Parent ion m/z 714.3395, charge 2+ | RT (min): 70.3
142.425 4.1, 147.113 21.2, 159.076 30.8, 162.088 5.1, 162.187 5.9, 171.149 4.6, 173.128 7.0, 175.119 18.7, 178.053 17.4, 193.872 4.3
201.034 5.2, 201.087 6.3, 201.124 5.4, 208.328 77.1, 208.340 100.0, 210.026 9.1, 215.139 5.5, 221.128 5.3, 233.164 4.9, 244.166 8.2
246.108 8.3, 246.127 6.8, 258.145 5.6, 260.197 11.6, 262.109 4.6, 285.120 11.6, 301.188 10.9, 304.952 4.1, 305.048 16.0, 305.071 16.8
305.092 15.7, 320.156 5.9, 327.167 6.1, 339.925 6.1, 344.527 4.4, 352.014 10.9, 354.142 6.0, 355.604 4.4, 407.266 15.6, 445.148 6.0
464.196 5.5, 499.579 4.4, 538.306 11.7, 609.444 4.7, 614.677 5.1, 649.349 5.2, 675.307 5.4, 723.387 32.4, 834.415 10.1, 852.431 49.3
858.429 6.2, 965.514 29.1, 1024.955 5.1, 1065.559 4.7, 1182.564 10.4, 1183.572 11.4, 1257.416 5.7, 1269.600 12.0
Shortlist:
#1 SASGC(+57.02)LEGQMFLK (99%)
Chemical formula: C60H98N16O20S2 | Share of listed intensity explained: 39% | Bonds covered: 9 of 12 | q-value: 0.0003 | Source protein: Procathepsin L (Ctsl, P06797) | Location: 142-154 | Protein's organism: Mus musculus | Specificity: one end was not made by the enzyme
Peak annotations:
852.431	y7
723.387	y6
159.076	b2
965.514	y8
147.113	y1
305.092	internal SGC(+57.02)
407.266	y3
1269.600	y11
538.306	y4
285.120	b4-H2O
260.197	y2
1183.572	y10 M+1
1182.564	y10
834.415	y7-H2O
246.108	b3
445.148	b5-H2O
464.196	internal GQMF

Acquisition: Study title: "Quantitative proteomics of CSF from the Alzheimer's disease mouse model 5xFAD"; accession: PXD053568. In terms of species, the sample is from Mus musculus. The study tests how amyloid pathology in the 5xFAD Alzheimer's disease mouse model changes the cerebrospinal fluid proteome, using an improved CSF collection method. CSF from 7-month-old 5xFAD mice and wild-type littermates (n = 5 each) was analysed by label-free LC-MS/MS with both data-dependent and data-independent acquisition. Experimental condition: material: cerebrospinal fluid. Digestion was done with trypsin. Recorded with HCD fragmentation (instrument: Q Exactive HF).